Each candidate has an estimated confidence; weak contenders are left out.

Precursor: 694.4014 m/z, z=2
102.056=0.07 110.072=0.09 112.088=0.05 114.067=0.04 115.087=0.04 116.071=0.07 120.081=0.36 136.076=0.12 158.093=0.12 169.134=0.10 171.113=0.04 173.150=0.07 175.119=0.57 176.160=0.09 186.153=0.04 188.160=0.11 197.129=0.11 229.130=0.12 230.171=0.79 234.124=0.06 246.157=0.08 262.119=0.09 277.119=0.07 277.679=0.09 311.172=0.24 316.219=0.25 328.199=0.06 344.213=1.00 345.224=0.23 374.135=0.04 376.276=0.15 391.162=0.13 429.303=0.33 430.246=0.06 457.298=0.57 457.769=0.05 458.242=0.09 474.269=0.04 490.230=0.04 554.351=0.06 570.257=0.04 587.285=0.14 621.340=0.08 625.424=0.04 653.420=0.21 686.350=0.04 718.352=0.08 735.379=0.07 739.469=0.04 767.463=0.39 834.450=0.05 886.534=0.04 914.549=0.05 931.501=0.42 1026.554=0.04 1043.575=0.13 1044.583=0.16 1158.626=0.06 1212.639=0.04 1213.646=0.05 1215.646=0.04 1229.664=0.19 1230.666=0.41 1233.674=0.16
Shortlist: {"(tmt)-NLPVNFEVAR": "99%"}
Elemental formula: C60[13C]4H103N16[15N]O17
Monoisotopic mass: 1386.7822 Da
Explained intensity: 78%
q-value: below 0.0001
From protein: Double-stranded RNA-binding protein Staufen homolog 1 (Stau1, Q9Z108)
Protein positions: 109-118
Organism: Mus musculus
Neutral mass: 1386.788 Da
Peak assignments: b(1) (344.213), cleaved tag (230.171), b(2) (457.298), y(1) (175.119), y(8) (931.501), b(5) (767.463), immonium F (120.081), a(2) (429.303), a(1) (316.219), y(5)++ (311.172), y(3) (345.224), b(4) (653.420), y(9) (1044.583), int. PVNFE (587.285), b(7) (1043.575), int. NFE (391.162), y(1)-NH3 (158.093), y(2)-NH3 (229.130), int. PV (197.129), int. PV-CO (169.134), int. NF (262.119), int. PVNF (458.242), y(2) (246.157), y(5) (621.340), y(6)-NH3 (718.352), immonium E (102.056), int. FE (277.119), y(6) (735.379), b(3) (554.351), y(3)-NH3 (328.199), int. NF-CO (234.124), immonium R-NH3 (112.088), y(7) (834.450), y(4) (474.269), b(7)-NH3 (1026.554), int. VNFE (490.230), a(5) (739.469), a(4) (625.424), int. PVNFEV (686.350), int. VA (171.113)

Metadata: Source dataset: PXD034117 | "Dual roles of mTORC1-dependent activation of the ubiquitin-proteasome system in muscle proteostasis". Source species: Mus musculus. Gastrocnemius or tibialis anterior lysed in SDC, trypsin digested, TMT 10-plex labeled, high-pH fractionated into 12 fractions; nanoLC (EASY-nLC 1000, C18, 90 min gradient) on Q Exactive HF, HCD. Sample details: material: skeletal muscle. The proteins underwent trypsin digestion. MS/MS acquired on Q Exactive HF.